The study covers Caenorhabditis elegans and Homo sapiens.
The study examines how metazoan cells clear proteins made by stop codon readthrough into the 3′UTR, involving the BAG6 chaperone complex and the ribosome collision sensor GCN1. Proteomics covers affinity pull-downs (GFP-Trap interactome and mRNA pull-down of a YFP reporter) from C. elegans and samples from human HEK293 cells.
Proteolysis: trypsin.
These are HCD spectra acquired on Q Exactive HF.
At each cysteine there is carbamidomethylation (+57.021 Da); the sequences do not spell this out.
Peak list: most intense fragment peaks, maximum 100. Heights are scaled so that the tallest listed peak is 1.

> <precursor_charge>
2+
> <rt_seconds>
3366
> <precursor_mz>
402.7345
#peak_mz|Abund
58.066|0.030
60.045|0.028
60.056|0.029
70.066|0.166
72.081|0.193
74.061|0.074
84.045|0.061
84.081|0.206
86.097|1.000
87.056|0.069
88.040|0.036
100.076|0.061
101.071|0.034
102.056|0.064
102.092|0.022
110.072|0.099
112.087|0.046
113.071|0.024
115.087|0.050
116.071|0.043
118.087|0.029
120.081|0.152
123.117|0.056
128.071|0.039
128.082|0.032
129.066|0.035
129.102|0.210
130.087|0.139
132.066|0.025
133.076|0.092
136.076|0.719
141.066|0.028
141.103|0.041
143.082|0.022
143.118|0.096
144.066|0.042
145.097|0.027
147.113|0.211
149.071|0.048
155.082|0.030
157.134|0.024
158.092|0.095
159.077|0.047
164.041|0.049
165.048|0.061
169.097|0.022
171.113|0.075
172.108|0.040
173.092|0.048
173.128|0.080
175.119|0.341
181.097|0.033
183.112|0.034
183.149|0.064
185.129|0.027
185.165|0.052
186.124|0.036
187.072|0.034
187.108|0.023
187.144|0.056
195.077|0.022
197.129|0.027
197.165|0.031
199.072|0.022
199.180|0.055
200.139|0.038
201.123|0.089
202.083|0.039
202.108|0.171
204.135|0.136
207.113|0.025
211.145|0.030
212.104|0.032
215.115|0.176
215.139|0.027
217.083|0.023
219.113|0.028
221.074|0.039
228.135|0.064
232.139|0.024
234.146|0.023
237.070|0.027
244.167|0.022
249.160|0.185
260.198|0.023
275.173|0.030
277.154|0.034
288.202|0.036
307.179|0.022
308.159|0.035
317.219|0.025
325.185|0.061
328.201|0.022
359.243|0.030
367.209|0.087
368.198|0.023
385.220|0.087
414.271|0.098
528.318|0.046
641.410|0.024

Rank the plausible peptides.
YLNPIGK, almost certain, 99%

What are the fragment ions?
ion	m/z
imm. P	70.066
imm. K-NH3	84.081
imm. L/I	86.097
imm. N	87.056
y1-H2O	129.102
y1-NH3	130.087
imm. Y	136.076
y1	147.113
y2-H2O	186.124
y2-NH3	187.108
y2	204.135
a2	249.160
b2	277.154
y3	317.219
LNP internal	325.185
y4	414.271
y5	528.318